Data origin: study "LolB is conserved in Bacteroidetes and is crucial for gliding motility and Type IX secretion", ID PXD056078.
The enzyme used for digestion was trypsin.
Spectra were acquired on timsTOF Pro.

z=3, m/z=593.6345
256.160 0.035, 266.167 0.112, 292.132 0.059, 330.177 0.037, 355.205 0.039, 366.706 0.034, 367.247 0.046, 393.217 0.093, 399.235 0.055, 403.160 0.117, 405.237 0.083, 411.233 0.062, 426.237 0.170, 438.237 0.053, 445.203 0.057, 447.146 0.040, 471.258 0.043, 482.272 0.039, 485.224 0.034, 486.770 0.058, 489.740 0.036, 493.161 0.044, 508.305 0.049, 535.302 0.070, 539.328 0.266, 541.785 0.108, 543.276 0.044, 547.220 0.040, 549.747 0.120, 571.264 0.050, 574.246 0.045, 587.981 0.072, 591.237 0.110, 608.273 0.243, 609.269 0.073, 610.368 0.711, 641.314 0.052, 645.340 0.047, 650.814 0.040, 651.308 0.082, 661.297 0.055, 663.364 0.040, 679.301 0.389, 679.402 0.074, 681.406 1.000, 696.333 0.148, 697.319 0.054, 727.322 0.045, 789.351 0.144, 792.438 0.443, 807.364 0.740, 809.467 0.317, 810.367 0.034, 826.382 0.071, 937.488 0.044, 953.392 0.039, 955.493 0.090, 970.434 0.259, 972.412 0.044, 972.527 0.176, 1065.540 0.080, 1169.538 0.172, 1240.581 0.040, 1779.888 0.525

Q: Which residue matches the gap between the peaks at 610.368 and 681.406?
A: The distance between the peaks is 71.038, which fits the residue mass of alanine (A), 71.037.

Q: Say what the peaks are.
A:
y3: 355.205
y5: 539.328
y6: 610.368
y7: 681.406
y8: 809.467
y8 2+: 405.237
y9: 972.527
y9 2+: 486.770
b3: 330.177
b4: 445.203
b5: 608.273
b6: 679.301
b7: 807.364
b8: 970.434
b9 2+: 549.747
b10: 1169.538
b11: 1240.581
y8-NH3: 792.438
y9-NH3: 955.493
b5-NH3: 591.237
b6-H2O: 661.297
b7-H2O: 789.351
b8-NH3: 953.392
a6: 651.308
internal QY: 292.132

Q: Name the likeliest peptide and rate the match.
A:
1. KNSDYAQYQAAIAAHK	99%

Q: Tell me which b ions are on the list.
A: b3, b4, b5, b6, b7, b8, b9, b10 and b11.

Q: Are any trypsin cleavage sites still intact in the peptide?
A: 1, after K1.

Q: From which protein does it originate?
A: Efflux transporter periplasmic adaptor subunit (BKM63_20965, A0A1J7CE88), residues 149 to 164.